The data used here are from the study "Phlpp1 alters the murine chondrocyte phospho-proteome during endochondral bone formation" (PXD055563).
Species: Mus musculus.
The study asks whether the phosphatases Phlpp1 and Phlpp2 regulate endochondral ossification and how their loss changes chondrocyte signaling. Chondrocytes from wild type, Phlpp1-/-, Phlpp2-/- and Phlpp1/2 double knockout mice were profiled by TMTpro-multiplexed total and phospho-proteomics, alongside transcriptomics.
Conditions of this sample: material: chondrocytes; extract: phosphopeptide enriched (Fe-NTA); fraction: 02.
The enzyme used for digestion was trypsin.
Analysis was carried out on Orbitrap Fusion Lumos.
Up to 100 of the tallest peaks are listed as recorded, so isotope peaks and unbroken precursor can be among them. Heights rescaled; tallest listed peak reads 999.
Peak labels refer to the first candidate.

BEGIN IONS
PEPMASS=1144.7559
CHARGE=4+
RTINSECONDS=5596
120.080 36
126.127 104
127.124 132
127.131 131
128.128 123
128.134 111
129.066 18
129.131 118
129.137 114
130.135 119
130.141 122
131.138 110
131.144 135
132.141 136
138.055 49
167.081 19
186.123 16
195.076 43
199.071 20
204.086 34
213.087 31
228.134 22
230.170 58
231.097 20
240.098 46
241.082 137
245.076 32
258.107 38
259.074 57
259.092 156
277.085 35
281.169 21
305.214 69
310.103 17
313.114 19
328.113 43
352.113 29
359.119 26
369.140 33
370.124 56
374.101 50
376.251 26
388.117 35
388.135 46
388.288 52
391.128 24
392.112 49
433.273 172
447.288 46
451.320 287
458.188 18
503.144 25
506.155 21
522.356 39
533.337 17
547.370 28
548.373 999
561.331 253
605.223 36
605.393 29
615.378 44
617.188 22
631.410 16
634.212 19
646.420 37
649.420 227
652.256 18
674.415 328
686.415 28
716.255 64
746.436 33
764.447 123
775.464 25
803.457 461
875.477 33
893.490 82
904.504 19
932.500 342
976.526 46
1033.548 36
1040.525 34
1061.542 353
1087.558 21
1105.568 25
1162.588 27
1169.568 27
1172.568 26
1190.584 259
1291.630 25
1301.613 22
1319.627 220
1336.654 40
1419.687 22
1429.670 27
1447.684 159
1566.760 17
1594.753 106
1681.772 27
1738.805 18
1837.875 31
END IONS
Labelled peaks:
y1 +K[+304.2071]	451.320
y2 +P	548.373
y3 +T	649.420
y4 +D	764.447
y5 +E	893.490
y6 +M[+15.9949]	1040.525
y7 +E	1169.568
b1 +[+304.2071]-Q	433.273
b2 +Q	561.331
b3 +L	674.415
b4 +E	803.457
b5 +E	932.500
b6 +E	1061.542
b7 +E	1190.584
b8 +E	1319.627
b9 +Q	1447.684
b10 +F	1594.753
b11 +S	1681.772
b12 +G	1738.805
b13 +V	1837.875
y3-H2O	631.410
y4-H2O	746.436
y5-H2O	875.477
y6-CH4SO	976.526
y7-CH4SO	1105.568
b7-H2O	1172.568
b8-H2O	1301.613
b9-H2O	1429.670
a2	533.337
a3	646.420
a4	775.464
a5	904.504
a6	1033.548
a7	1162.588
a8	1291.630
a9	1419.687
a10	1566.760
VQ internal	228.134
EE-CO internal	231.097
EQ-H2O internal	240.098
EE-H2O internal	241.082
DE internal	245.076
EQ internal	258.107
EM[+15.9949]-H2O internal	259.074
EE internal	259.092
EM[+15.9949] internal	277.085
DEN internal	359.119
EEE-H2O internal	370.124
M[+15.9949]DE-H2O internal	374.101
EEE internal	388.135
QM[+15.9949]D internal	391.128
M[+15.9949]DE internal	392.112
DENV internal	458.188
M[+15.9949]DEN internal	506.155
immonium F	120.080
cleaved tag	305.214
tag reporter	126.127
tag reporter	127.124
tag reporter	127.131
tag reporter	128.128
tag reporter	128.134
tag reporter	129.131
tag reporter	129.137
tag reporter	130.135
tag reporter	130.141
tag reporter	131.138
tag reporter	131.144
tag reporter	132.141
Assignment: [+304.2071]-QQLEEEEEQFSGVQM[+15.9949]DENVLNANS[+79.9663]EEEM[+15.9949]EDTPK[+304.2071]
ID confidence: 98%
PTMs: a TMTpro tag on the N-terminus, oxidation on M15, phosphorylation on S24, oxidation on M28 and a TMTpro tag on K33
Calculated monoisotopic mass: 4574.9963 Da
Error: -0.4 ppm
Explained intensity: 88%
Precursor neutral mass: 4574.994 Da
Order taken from the database: Q14-E26